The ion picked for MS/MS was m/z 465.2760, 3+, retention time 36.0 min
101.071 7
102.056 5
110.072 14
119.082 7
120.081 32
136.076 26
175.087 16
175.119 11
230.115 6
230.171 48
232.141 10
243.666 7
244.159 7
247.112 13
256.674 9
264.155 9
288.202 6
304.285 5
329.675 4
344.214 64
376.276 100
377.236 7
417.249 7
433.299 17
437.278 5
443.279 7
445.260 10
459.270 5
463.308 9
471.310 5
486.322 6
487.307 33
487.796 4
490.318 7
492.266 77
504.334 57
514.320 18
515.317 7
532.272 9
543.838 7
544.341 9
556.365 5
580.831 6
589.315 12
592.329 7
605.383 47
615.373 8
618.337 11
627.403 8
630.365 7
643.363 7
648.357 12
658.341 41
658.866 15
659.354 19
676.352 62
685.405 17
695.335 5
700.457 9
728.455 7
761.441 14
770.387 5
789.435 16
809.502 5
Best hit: [+229.1629]-FDPSLTQK[+229.1629]
Confidence: 0.99
Modified residues: a TMT 6/10/11-plex tag on the N-terminus and a TMT 6/10/11-plex tag on K8
Precursor error: +3.1 ppm
Share of listed intensity explained: 57%
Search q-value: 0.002
Protein's organism: Rattus norvegicus
Identified fragments:
101.071 7 Imm-Q
102.056 5 ?
110.072 14 ?
119.082 7 ?
120.081 32 Imm-F
136.076 26 ?
175.087 16 ?
175.119 11 ?
230.115 6 int(TQ)
230.171 48 intact tag
232.141 10 ?
243.666 7 ?
244.159 7 y2-NH3++
247.112 13 ?
256.674 9 ?
264.155 9 ?
288.202 6 ?
304.285 5 ?
329.675 4 ?
344.214 64 ?
376.276 100 y1
377.236 7 b1
417.249 7 ?
433.299 17 ?
437.278 5 ?
443.279 7 ?
445.260 10 ?
459.270 5 precursor-H2O+++
463.308 9 ?
471.310 5 ?
486.322 6 y2-H2O
487.307 33 y2-NH3
487.796 4 ?
490.318 7 ?
492.266 77 b2
504.334 57 y2
514.320 18 ?
515.317 7 ?
532.272 9 ?
543.838 7 ?
544.341 9 ?
556.365 5 ?
580.831 6 ?
589.315 12 b3
592.329 7 ?
605.383 47 y3
615.373 8 ?
618.337 11 ?
627.403 8 ?
630.365 7 ?
643.363 7 ?
648.357 12 a4
658.341 41 b4-H2O
658.866 15 ?
659.354 19 ?
676.352 62 b4
685.405 17 ?
695.335 5 ?
700.457 9 y4-H2O
728.455 7 ?
761.441 14 a5
770.387 5 ?
789.435 16 b5
809.502 5 ?

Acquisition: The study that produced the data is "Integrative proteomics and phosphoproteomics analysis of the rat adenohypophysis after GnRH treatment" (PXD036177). The sample was taken from Rattus norvegicus. Conditions of this sample: material: adenohypophysis; multiplexed conditions: negative control and GnRH (gonadorelin) treated. Digestion protease: trypsin. Fragmentation was carried out by HCD, with Q Exactive HF as the instrument.